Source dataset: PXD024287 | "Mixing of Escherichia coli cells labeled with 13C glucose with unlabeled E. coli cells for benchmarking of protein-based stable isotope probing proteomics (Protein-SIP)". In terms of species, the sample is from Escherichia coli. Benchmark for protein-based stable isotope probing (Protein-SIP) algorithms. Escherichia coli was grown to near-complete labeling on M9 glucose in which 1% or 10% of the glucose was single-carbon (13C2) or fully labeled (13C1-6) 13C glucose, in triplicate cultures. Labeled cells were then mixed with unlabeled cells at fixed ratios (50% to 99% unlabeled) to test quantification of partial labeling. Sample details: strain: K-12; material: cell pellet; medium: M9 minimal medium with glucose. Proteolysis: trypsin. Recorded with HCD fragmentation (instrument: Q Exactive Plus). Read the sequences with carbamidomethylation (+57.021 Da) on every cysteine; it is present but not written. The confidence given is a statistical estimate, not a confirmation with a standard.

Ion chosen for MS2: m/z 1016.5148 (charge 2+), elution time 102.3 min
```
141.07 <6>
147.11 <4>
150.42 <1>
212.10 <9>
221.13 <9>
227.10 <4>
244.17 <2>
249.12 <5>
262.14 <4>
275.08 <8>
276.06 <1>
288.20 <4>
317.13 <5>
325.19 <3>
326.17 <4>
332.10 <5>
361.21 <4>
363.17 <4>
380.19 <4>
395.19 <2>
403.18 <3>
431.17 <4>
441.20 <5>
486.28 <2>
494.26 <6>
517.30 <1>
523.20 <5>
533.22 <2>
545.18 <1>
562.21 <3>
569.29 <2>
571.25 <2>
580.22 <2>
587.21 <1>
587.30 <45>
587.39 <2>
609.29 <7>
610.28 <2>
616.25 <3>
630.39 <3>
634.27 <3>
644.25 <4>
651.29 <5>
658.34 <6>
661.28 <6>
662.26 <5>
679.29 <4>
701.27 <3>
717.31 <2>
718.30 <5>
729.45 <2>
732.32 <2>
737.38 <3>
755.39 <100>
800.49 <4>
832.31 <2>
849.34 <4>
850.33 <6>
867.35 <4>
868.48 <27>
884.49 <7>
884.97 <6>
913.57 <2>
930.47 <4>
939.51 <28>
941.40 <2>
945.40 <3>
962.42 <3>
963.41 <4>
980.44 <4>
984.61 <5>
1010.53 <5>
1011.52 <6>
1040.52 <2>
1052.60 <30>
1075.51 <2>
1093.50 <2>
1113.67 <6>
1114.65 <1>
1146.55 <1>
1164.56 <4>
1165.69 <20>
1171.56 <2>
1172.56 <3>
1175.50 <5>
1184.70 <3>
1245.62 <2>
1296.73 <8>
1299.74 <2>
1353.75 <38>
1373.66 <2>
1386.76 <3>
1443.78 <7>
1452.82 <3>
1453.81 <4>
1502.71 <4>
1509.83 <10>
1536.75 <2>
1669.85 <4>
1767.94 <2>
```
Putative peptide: TFNCGVGMIIALPAPEVDK
Est. probability: 99%
Mods: only the fixed ones; Formula: C90H146N22O27S2; Calculated mass: 2031.0169 Da; Intensity explained: 75%; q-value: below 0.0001; Protein: Phosphoribosylformylglycinamidine cyclo-ligase (purM, Q8XAC5); Taxon: Escherichia coli; Residues whose order the peaks leave open: T1-F2, P15-E16
Matched peaks:
m/z 147.11: y1+
m/z 262.14: y2+
m/z 361.21: y3+
m/z 587.30: y5+
m/z 658.34: y6+
m/z 755.39: y7+
m/z 868.48: y8+
m/z 939.51: y9+
m/z 1052.60: y10+
m/z 1165.69: y11+
m/z 1296.73: y12+
m/z 1353.75: y13+
m/z 1452.82: y14+
m/z 1509.83: y15+
m/z 1669.85: y16+
m/z 249.12: b2+
m/z 363.17: b3+
m/z 523.20: b4+
m/z 580.22: b5+
m/z 679.29: b6+
m/z 867.35: b8+
m/z 980.44: b9+
m/z 1093.50: b10+
m/z 1164.56: b11+
m/z 569.29: y5-H2O+
m/z 737.38: y7-H2O+
m/z 562.21: b5-H2O+
m/z 661.28: b6-H2O+
m/z 662.26: b6-NH3+
m/z 718.30: b7-H2O+
m/z 849.34: b8-H2O+
m/z 850.33: b8-NH3+
m/z 962.42: b9-H2O+
m/z 963.41: b9-NH3+
m/z 1075.51: b10-H2O+
m/z 1146.55: b11-H2O+
m/z 221.13: a2+
m/z 651.29: a6+
m/z 227.10: internal-PE
m/z 275.08: internal-NC
m/z 317.13: internal-CGV
m/z 326.17: internal-PEV
m/z 332.10: internal-NCG
m/z 395.19: internal-PAPE
m/z 431.17: internal-NCGV
m/z 441.20: internal-PEVD
m/z 494.26: internal-PAPEV
m/z 609.29: internal-PAPEVD
m/z 1453.81: y14+ iso1